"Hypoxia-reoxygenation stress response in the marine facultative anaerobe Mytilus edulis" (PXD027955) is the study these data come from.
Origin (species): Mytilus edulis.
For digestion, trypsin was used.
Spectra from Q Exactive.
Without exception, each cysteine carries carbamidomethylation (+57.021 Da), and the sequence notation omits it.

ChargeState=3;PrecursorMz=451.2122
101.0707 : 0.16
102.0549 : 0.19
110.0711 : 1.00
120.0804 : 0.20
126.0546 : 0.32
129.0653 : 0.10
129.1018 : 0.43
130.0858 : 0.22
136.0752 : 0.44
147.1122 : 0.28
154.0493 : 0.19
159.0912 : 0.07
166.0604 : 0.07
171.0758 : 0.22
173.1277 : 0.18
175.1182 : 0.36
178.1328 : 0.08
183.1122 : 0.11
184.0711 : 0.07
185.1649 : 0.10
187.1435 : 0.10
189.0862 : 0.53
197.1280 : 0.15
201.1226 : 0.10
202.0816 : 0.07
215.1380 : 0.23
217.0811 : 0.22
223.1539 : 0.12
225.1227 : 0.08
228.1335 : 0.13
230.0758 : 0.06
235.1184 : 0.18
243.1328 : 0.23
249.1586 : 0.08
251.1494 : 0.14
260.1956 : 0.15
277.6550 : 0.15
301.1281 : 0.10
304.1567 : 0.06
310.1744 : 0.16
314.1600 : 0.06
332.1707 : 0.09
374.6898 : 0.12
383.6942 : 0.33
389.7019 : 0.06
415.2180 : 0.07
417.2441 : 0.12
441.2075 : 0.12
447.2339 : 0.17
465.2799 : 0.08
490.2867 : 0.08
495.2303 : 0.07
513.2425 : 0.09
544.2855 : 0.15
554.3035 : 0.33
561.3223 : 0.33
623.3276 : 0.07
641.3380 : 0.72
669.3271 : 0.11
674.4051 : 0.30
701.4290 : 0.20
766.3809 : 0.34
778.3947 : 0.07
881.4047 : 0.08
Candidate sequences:
1. NDQIDPDHLER (99%)
PTMs: none
Precursor mass error: -1.2 ppm
Share of listed intensity explained: 31%
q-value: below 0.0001
From protein: Uncharacterized protein (MEDL_5060, A0A8S3Q620)
Taxon: Mytilus edulis
Order not shown by the fragments: N1-D2
Fragment assignments: 101.07 imm(Q), 102.05 imm(E), 110.07 imm(H), 175.12 y1, 202.08 a2, 230.08 b2, 277.66 y4^2+, 304.16 y2, 332.17 y8^3+, 374.69 y6-18^2+, 383.69 y6^2+, 417.24 y3, 441.21 y7^2+, 554.30 y4, 669.33 y5, 766.38 y6, 881.40 y7